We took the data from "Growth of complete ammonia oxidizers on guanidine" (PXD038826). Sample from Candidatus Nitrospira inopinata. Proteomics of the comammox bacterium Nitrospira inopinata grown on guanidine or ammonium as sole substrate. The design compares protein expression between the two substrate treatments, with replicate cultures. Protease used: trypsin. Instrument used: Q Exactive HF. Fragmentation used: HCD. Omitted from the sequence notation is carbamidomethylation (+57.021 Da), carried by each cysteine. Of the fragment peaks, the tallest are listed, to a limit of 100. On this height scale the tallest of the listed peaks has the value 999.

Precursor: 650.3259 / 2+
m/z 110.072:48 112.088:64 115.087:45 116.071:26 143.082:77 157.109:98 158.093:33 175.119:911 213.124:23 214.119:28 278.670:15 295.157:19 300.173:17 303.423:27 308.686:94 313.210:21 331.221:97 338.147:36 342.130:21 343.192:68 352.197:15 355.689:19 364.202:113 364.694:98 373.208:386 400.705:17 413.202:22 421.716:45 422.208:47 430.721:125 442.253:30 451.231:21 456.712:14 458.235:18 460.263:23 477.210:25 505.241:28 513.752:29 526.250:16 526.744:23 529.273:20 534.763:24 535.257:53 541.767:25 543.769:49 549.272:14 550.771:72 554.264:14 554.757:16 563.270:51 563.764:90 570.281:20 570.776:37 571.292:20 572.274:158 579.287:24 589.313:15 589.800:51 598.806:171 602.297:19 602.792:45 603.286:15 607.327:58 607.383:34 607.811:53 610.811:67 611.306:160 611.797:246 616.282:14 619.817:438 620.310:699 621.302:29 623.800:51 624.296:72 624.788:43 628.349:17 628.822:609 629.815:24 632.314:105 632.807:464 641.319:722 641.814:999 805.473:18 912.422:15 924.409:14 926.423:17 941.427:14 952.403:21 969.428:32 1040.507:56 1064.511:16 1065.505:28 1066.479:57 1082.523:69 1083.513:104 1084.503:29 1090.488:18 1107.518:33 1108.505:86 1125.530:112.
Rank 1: (carb)-VAPEDERERR
Certainty: 0.85
Formula: C51H86N20O20 | Monoisotopic mass: 1298.6327 Da | Intensity explained: 48% | Bonds covered: 7 of 9 | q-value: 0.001 | Source protein: Peptidase C14 caspase domain-containing protein (NITINOP_2187, A0A0S4KS41) | Species: Candidatus Nitrospira | Order not shown by the fragments: P3-E4, E6-R7
Interpreted peaks: 112.088 (Imm-R-NH3); 115.087 (a1); 143.082 (b1); 157.109 (y1-H2O); 158.093 (y1-NH3); 175.119 (y1); 214.119 (b2); 313.210 (y2-H2O); 331.221 (y2); 342.130 (int. PED); 364.202 (y5-H2O++); 364.694 (y5-NH3++); 373.208 (y5++); 421.716 (y6-H2O++); 422.208 (b4-H2O); 430.721 (y6++); 442.253 (y3-H2O); 460.263 (y3); 534.763 (y8-H2O++); 535.257 (y8-NH3++); 543.769 (y8++); 554.264 (b9-H2O++); 554.757 (b9-NH3++); 563.270 (b9++); 570.281 (y9-H2O++); 570.776 (y9-NH3++); 571.292 (int. ERER); 579.287 (y9++); 641.319 (precursor-H2O++); 641.814 (precursor-NH3++); 952.403 (b8-NH3); 969.428 (b8); 1107.518 (b9-H2O); 1108.505 (b9-NH3); 1125.530 (b9)